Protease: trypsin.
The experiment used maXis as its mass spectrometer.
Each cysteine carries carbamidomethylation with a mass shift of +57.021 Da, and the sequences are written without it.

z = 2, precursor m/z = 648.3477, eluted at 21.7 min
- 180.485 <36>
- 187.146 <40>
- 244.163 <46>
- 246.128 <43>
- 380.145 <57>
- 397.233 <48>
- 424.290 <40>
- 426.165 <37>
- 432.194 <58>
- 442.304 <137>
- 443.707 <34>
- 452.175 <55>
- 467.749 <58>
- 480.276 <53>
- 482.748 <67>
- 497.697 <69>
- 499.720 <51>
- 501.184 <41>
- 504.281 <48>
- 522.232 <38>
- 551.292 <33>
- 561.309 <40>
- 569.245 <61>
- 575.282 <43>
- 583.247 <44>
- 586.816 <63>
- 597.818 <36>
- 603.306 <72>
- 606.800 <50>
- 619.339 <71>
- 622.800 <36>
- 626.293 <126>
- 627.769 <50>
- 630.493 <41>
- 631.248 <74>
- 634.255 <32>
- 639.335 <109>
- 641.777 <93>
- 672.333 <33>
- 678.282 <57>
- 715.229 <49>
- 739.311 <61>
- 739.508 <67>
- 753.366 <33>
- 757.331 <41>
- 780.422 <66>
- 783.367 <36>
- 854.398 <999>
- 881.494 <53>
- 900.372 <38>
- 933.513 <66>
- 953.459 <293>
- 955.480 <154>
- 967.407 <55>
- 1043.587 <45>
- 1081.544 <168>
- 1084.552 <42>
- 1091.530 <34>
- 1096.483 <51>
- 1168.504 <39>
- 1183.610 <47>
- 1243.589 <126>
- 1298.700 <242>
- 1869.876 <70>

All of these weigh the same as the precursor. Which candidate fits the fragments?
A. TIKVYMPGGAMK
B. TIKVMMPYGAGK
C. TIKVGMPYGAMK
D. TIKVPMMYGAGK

The answer is D. b and y ion matches: 6 for A, 7 for B, 6 for C and 9 for D.

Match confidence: very high
Ion assignments: [(187.146, "a2"), (424.290, "b4-H2O"), (442.304, "b4"), (482.748, "b8++"), (575.282, "b11++"), (597.818, "y11++"), (626.293, "y6"), (639.335, "p-H2O++"), (757.331, "y7"), (854.398, "y8"), (953.459, "y9"), (1081.544, "y10")]